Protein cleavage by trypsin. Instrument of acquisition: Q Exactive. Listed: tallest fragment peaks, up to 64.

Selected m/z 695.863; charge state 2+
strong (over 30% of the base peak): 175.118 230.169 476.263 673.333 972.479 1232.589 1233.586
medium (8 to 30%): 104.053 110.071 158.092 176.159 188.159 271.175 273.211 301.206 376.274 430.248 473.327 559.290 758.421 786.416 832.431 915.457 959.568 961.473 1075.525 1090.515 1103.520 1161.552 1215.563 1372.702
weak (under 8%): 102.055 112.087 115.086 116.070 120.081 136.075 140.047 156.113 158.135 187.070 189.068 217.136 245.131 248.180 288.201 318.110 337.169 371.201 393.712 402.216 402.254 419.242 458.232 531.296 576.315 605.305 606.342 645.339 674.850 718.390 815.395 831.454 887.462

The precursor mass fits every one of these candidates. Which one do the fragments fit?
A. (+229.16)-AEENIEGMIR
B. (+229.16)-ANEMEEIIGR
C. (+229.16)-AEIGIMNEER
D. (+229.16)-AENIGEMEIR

Choice A, (+229.16)-AEENIEGMIR. b and y ions matched to peaks: 17 for A, 3 for B, 5 for C and 7 for D.

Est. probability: 99%
Peak annotations: 102.055: Imm-E; 104.053: Imm-M; 112.087: Imm-R-17; 158.092: y1-17; 175.118: y1; 187.070: internal-EG; 189.068: internal-GM; 217.136: internal-MI-28; 230.169: intact tag; 245.131: internal-MI; 271.175: y2-17; 273.211: a1; 288.201: y2; 301.206: b1; 318.110: internal-EGM; 402.216: y3-17; 402.254: a2; 419.242: y3; 430.248: b2; 476.263: y4; 531.296: a3; 559.290: b3; 605.305: y5; 645.339: a4; 673.333: b4; 718.390: y6; 758.421: a5; 786.416: b5; 832.431: y7; 887.462: a6; 915.457: b6; 961.473: y8; 972.479: b7; 1075.525: a8; 1090.515: y9; 1103.520: b8